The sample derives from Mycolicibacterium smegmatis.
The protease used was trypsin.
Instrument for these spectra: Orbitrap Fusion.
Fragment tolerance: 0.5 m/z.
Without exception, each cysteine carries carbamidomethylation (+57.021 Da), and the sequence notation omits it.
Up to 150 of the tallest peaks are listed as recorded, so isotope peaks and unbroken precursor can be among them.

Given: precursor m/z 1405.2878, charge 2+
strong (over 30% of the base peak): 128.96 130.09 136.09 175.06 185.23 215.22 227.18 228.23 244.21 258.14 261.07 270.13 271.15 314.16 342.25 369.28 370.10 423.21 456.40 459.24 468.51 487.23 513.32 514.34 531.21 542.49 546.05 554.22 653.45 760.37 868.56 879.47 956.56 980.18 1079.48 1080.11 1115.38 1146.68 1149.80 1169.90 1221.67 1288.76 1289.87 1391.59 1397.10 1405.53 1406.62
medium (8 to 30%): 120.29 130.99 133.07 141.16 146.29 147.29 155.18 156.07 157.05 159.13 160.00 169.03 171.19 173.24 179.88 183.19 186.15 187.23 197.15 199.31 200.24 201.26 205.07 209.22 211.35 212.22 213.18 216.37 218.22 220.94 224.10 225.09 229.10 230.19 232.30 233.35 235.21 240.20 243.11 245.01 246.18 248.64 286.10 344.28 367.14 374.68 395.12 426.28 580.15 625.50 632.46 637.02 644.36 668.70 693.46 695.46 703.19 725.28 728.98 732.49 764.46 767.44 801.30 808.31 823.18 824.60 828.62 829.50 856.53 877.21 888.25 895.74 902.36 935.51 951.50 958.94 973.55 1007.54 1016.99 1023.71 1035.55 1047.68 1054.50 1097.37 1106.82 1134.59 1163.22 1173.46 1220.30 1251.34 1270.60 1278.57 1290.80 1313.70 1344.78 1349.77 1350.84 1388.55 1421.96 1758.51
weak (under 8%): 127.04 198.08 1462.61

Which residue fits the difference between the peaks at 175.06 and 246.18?
With a residue mass of 71.04, alanine (A) matches the gap of 71.12.

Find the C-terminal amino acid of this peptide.
Arginine, symbol R.

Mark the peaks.
- 175.06: y1 +R
- 246.18: y2 +A
- 531.21: y5 +LAT
- 644.36: y6 +L
- 828.62: y8 +AL
- 1149.80: y11 +HAI
- 1278.57: y12 +E
- 1349.77: y13 +A
- 879.47: y17 2+
- 980.18: y19 2+ +SN
- 157.05: b2 +GV
- 270.13: b3 +L
- 369.28: b4 +V
- 468.51: b5 +V
- 653.45: b7 +NA
- 732.49: b8-H2O
- 1035.55: b11-NH3
- 128.96: a2
- 1350.84: y13 M+1

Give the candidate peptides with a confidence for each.
GVLVVNAPTSNIHSAAEHAIALLLATAR
Match confidence: firm, 98%

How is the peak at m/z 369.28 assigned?
Assignment for m/z 369.28: b4, i.e. the first 4 residues (GVLV), charge 1+.

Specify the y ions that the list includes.
y1, y2, y5, y6, y8, y11, y12, y13, y17 and y19.

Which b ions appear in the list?
b2, b3, b4, b5 and b7.